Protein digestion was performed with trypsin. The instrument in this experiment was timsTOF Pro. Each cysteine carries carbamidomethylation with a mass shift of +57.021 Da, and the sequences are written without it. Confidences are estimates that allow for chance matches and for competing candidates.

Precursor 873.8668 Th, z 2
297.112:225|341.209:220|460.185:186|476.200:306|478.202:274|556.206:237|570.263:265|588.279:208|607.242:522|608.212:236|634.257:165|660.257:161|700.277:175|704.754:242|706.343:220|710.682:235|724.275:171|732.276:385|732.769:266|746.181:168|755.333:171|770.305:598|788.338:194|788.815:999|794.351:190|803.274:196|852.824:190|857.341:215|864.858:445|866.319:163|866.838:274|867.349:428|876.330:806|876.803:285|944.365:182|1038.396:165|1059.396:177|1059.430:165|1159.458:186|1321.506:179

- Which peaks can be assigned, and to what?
  478.20 y4, 607.24 y5, 770.31 y6, 857.34 y7, 944.37 y8, 1159.46 y10, 660.26 y11++, 732.28 y13++, 788.82 y14++, 341.21 b4, 588.28 b6, 460.19 y4-H2O, 570.26 b6-H2O, 864.86 prec-H2O++

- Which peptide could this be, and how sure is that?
  * GLIGSCTNSSYEDMGR - confident, 99%